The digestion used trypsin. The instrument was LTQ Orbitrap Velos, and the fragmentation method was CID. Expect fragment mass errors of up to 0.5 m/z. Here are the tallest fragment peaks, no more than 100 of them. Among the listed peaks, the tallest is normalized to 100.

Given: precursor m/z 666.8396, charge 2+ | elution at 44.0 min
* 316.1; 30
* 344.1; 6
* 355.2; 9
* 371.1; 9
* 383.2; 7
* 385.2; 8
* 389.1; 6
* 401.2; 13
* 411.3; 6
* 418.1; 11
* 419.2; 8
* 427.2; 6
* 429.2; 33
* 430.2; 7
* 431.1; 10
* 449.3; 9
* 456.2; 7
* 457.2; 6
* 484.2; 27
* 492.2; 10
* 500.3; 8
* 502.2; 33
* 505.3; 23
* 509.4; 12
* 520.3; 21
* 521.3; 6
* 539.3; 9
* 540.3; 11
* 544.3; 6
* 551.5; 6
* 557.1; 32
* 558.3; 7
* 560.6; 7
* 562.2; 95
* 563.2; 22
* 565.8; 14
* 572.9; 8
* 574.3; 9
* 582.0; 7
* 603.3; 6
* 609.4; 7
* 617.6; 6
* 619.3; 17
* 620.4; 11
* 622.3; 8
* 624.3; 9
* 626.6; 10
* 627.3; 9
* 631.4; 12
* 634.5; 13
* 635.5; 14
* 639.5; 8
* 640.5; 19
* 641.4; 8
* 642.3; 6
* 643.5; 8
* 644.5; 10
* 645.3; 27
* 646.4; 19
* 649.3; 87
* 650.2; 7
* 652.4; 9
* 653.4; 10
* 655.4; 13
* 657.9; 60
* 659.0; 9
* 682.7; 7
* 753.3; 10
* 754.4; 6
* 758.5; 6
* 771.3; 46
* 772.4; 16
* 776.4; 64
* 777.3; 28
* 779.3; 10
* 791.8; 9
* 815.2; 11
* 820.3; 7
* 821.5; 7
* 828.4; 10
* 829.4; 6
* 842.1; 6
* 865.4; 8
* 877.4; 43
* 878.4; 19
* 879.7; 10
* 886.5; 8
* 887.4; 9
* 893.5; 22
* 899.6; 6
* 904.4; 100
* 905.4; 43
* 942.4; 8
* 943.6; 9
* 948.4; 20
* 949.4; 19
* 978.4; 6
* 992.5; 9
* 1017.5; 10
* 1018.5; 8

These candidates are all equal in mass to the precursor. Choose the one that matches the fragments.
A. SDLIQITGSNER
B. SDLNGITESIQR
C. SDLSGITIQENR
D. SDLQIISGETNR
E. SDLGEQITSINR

A
Series b and y, matched ions: 14 for A, 5 for B, 7 for C, 8 for D and 5 for E.

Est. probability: 99%
Peaks accounted for:
ion	m/z
b3	316.1
a4	401.2
b4-H2O	411.3
y3	418.1
b4	429.2
b4 13C	430.2
y4	505.3
y9++	509.4
b5-H2O	539.3
b5-NH3	540.3
y5-H2O	544.3
b5	557.1
b5 13C	558.3
y5	562.2
y5 13C	563.2
y10++	565.8
precursor-H2O++	657.9
b7	771.3
b7 13C	772.4
y7	776.4
y7 13C	777.3
b8	828.4
b8 13C	829.4
y8-NH3 or a9	887.4
y8	904.4
y8 13C	905.4
y9	1017.5
y9 13C	1018.5